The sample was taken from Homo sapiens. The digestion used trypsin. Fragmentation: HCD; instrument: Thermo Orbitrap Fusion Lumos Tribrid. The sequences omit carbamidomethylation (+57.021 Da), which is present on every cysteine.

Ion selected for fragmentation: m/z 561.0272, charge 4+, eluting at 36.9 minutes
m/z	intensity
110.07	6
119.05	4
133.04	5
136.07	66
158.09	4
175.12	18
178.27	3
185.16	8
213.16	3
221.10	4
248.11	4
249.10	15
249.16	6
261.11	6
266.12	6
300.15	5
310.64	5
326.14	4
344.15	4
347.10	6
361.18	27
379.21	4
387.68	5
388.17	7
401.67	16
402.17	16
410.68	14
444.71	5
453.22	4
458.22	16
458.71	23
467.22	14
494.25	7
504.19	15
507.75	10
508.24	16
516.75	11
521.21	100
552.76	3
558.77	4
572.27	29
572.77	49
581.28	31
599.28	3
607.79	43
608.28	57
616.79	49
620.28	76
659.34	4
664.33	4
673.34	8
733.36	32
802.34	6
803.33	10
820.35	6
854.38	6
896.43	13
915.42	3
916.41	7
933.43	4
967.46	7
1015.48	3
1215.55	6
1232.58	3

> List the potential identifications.
* QHLCGSHLVEALYLVCGER (near certain)

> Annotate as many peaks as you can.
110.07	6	H immonium
119.05	4	?
133.04	5	C(cam) immonium
136.07	66	Y immonium
158.09	4	y1-NH3
175.12	18	y1
178.27	3	?
185.16	8	LV-CO internal
213.16	3	LV internal
221.10	4	?
248.11	4	b2-H2O
249.10	15	b2-NH3
249.16	6	?
261.11	6	y4^2+
266.12	6	b2
300.15	5	VEA internal
310.64	5	y5^2+
326.14	4	?
344.15	4	y3-NH3
347.10	6	CGE internal
361.18	27	y3
379.21	4	b3
387.68	5	?
388.17	7	?
401.67	16	b7-H2O^2+
402.17	16	b7-NH3^2+
410.68	14	b7^2+
444.71	5	?
453.22	4	?
458.22	16	b8-H2O^2+
458.71	23	b8-NH3^2+
467.22	14	b8^2+
494.25	7	?
504.19	15	y4-NH3
507.75	10	b9-H2O^2+
508.24	16	b9-NH3^2+
516.75	11	b9^2+
521.21	100	y4
552.76	3	?
558.77	4	?
572.27	29	b10-H2O^2+
572.77	49	b10-NH3^2+
581.28	31	b10^2+
599.28	3	?
607.79	43	b11-H2O^2+
608.28	57	b11-NH3^2+
616.79	49	b11^2+
620.28	76	y5
659.34	4	?
664.33	4	b12-H2O^2+
673.34	8	b12^2+
733.36	32	y6
802.34	6	b7-H2O
803.33	10	b7-NH3
820.35	6	b7
854.38	6	?
896.43	13	y7
915.42	3	b8-H2O
916.41	7	b8-NH3
933.43	4	b8
967.46	7	?
1015.48	3	b9-NH3
1215.55	6	b11-NH3
1232.58	3	b11

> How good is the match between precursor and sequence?
m/z calculated: 561.0280. Resulting error: -1.5 ppm.

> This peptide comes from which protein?
Insulin, isoform 2 (INS-IGF2, F8WCM5), residues 28 to 46; the same sequence is also encoded elsewhere (other genes: 1).

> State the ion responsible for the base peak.
Ion: y4. m/z: 521.21. Corresponds to the last 4 residues (CGER), charge 1+.

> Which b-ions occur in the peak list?
b2, b3, b7, b8, b9, b10, b11 and b12.